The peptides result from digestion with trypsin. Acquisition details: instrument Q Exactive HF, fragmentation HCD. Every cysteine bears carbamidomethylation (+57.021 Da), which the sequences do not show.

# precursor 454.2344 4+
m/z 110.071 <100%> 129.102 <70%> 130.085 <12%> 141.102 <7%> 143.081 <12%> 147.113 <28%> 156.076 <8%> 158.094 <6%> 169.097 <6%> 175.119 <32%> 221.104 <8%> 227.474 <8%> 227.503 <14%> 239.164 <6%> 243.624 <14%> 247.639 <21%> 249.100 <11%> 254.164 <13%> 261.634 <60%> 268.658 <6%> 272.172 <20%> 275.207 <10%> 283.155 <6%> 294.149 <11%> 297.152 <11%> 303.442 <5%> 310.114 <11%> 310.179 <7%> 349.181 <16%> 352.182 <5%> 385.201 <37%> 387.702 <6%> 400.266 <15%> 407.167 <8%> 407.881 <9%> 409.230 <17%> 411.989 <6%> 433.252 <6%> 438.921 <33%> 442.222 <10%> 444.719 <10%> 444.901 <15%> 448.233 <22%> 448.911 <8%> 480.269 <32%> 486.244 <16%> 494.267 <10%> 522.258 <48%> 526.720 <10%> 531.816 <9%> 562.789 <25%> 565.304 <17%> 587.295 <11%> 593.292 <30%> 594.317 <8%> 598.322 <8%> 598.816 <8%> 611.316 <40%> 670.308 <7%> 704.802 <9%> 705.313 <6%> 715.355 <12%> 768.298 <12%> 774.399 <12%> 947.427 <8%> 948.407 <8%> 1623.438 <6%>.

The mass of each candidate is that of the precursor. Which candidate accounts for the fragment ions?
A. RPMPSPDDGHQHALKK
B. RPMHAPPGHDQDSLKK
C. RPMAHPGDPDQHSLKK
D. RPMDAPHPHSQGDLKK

Best fit: B

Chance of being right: 0.99
Interpreted peaks: 110.07 immonium H; 129.10 y1-H2O; 130.09 y1-NH3; 141.10 int. AP-CO; 147.11 y1; 169.10 int. AP; 254.16 b2; 261.63 b4^2; 275.21 y2; 297.15 b5^2; 310.11 int. GHD; 385.20 b3; 407.17 int. PGHD; 407.88 y11^3; 494.27 a4; 522.26 b4; 562.79 y10^2; 565.30 a5; 593.29 b5; 611.32 y11^2; 670.31 b12^2; 704.80 b13-H2O^2; 705.31 b13-NH3^2; 715.36 y13^2